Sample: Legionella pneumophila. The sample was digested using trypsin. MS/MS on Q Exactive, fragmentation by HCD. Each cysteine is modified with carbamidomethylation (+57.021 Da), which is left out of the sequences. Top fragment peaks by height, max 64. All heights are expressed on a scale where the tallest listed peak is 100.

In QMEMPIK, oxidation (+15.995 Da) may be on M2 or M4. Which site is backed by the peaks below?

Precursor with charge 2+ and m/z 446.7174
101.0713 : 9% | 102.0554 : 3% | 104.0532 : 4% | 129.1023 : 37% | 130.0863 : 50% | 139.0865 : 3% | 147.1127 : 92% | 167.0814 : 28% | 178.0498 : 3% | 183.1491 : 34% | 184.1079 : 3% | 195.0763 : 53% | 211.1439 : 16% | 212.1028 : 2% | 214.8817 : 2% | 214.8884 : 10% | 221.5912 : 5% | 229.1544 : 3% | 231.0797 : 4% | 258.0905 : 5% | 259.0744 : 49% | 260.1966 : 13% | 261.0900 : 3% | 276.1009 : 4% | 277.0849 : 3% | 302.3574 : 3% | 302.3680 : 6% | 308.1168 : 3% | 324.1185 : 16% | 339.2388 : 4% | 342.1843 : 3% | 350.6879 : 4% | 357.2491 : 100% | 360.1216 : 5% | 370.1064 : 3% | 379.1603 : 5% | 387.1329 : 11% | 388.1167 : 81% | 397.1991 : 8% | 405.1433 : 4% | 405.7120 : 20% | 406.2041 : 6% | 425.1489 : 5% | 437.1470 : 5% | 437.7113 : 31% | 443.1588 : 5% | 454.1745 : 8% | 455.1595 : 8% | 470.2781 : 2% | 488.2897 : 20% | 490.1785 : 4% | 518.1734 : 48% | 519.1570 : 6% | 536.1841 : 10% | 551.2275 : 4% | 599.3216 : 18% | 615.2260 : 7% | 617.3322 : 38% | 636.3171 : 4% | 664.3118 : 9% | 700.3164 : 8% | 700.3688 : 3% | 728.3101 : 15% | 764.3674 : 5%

Agreement with b3 at 405.1433, y4 at 488.2897 and y5 at 617.3322 is found for M2 but not for M4. M2 is the site: QM(+15.99)EMPIK.

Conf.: confident, 99%
Fragment ions: a1 = 101.0713; imm. E = 102.0554; imm. M = 104.0532; y1-H2O = 129.1023; y1-NH3 = 130.0863; y1 = 147.1127; int PI-CO = 183.1491; int PI = 211.1439; b2-CH4SO = 212.1028; b2-H2O = 258.0905; b2-NH3 = 259.0744; y2 = 260.1966; int EM = 261.0900; b2 = 276.1009; int M(+15.99)E = 277.0849; y3-H2O = 339.2388; int MPI = 342.1843; y3 = 357.2491; b3-H2O = 387.1329; b3-NH3 = 388.1167; b3 = 405.1433; prec-H2O++ = 437.7113; y4-H2O = 470.2781; y4 = 488.2897; b4-H2O = 518.1734; b4-NH3 = 519.1570; b4 = 536.1841; y5-H2O = 599.3216; b5-H2O = 615.2260; y5 = 617.3322; y6-CH4SO = 700.3688; b6-H2O = 728.3101; y6 = 764.3674